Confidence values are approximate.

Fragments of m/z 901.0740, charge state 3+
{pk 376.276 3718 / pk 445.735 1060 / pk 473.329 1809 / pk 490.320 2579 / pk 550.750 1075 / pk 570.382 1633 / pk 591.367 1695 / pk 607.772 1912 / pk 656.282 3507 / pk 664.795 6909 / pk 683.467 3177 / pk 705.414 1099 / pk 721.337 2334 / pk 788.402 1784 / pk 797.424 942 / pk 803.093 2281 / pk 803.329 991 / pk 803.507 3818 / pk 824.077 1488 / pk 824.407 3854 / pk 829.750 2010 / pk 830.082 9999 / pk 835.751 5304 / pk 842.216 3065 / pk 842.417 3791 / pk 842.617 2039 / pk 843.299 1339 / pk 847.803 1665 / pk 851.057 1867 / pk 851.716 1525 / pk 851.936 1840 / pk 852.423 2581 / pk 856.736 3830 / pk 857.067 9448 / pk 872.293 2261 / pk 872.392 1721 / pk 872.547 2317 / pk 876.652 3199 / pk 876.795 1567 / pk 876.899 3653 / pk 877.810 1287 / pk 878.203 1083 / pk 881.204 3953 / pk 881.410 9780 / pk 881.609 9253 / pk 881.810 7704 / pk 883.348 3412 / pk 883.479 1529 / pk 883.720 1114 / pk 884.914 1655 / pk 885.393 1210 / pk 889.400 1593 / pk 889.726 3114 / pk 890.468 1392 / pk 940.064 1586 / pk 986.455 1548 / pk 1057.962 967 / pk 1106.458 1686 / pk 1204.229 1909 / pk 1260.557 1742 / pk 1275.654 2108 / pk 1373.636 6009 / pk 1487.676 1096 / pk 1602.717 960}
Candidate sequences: {"[TMT6plex]-NILLS[Phospho]S[Phospho]NEINNNS[Phospho]NNTNK[TMT6plex]": "98%"}
PTMs: a TMT 6/10/11-plex tag on the N-terminus, phosphorylation on S5, phosphorylation on S6, phosphorylation on S13 and a TMT 6/10/11-plex tag on K18; Error: +1.4 ppm; Matched intensity: 23%; Bond coverage: 11 of 17; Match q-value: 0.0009; Protein: Niemann-Pick type C1-related protein (NCR1, Q8I266); Residues: 992-1009; Species: Plasmodium falciparum; Precursor neutral mass: 2700.200 Da; Residues the ladder does not order: N1-L3, S5-E8, S13-N14
Ions assigned:
376.276 → y1
490.320 → y2
591.367 → y3
705.414 → y4
986.455 → y6
550.750 → y7++
607.772 → y8++
664.795 → y9++
721.337 → y10++
570.382 → b3
683.467 → b4
1260.557 → b8
1373.636 → b9
1487.676 → b10
656.282 → y9-NH3++
1275.654 → b9-H3PO4

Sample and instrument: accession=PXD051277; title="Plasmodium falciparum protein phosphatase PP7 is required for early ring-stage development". The biological source of the sample is Plasmodium falciparum 3D7. Sample conditions: strain: 3D7 DiCre PP7-HA:loxP; material: schizonts (saponin-lysed parasite pellet); medium: RPMI 1640 with Albumax II in human erythrocytes; extract: SMOAC phosphopeptide enrichment, basic reversed-phase fractionation; tmt channels: vehicle (DMSO) vs rapamycin-induced PP7 disruption, 5 each; fraction: fraction 4. Digestion of the proteins employed trypsin. Recorded with CID fragmentation (instrument: Orbitrap Eclipse).